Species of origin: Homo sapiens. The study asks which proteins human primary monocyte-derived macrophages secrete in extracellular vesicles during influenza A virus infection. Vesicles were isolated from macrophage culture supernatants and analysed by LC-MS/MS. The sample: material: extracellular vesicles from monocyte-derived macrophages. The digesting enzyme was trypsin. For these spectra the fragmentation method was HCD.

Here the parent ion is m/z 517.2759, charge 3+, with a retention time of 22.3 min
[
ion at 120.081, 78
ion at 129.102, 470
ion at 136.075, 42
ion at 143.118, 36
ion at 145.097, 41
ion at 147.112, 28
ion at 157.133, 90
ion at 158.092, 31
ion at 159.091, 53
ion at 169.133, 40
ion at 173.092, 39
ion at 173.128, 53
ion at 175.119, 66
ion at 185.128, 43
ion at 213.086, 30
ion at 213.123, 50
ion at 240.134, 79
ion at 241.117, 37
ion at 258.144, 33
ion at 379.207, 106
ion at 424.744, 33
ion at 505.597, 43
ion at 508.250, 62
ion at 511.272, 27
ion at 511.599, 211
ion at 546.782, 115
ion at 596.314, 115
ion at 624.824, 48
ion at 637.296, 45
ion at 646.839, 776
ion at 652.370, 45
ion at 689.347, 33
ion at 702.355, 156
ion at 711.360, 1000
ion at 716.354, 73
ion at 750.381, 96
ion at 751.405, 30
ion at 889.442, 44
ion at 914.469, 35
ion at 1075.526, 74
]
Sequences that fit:
1. KETVWRLEEFGR - near certain
Modified residues: none; Molecular formula: C70H108N20O20; Matched intensity: 71%; Backbone bonds with an ion: 9 of 11; Source protein: HLA class II histocompatibility antigen, DR alpha chain (HLA-DRA, P01903); Position in protein: 64-75; Taxon: Homo sapiens; Observed mass: 1548.806 Da; Order not shown by the fragments: W5-R6, F10-G11
Fragment assignments:
- 711.360: y11(2+)
- 646.839: y10(2+)
- 511.599: p-NH3(3+)
- 702.355: y11-H2O(2+)
- 546.782: y8(2+)
- 596.314: y9(2+)
- 379.207: y3
- 750.381: y6
- 240.134: b2-H2O
- 120.081: F immonium
- 1075.526: y8-NH3
- 175.119: y1
- 508.250: y4
- 159.091: W immonium
- 637.296: y5
- 889.442: y7-NH3
- 241.117: b2-NH3
- 258.144: b2
- 158.092: y1-NH3
- 511.272: p-H2O(3+)